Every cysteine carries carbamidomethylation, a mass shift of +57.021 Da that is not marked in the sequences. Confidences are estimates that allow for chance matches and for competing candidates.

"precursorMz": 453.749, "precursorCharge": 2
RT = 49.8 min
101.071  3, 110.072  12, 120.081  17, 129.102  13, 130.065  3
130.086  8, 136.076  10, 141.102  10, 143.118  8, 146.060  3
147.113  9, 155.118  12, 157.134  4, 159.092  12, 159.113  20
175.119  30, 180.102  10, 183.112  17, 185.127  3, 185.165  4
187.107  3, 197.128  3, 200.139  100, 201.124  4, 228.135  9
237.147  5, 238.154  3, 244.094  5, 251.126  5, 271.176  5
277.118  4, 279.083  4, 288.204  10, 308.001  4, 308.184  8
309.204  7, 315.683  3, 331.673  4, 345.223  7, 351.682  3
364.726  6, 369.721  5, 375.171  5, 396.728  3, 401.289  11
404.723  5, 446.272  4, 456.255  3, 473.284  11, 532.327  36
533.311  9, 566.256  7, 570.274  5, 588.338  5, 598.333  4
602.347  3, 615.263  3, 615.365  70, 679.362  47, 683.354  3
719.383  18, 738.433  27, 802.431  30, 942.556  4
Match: NIM(ox)MLLR
Match confidence: 99%
Formula: C38H71N11O10S2 | Theoretical neutral mass: 905.4827 Da | Bond coverage: 6 of 6 | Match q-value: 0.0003 | Observed mass: 905.483 Da | Order not fixed by the main ion series: none
Matched peaks: 175.119 is y1, 200.139 is a2, 228.135 is b2, 271.176 is y2-NH3, 288.204 is y2, 331.673 is y5-NH3++, 364.726 is y6-CH4SO++, 375.171 is b3, 396.728 is y6++, 401.289 is y3, 532.327 is y4, 615.365 is y5-CH4SO, 679.362 is y5

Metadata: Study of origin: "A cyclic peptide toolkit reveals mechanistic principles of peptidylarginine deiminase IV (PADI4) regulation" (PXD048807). Organism(s): Mus musculus. Sample details: strain: E14 mouse embryonic stem cells; material: cell lysate; genotype: stable expression of human PADI4; extract: cyclic peptide pull-down. The proteins were cleaved with trypsin. Instrument used: Q Exactive. Fragmentation used: HCD.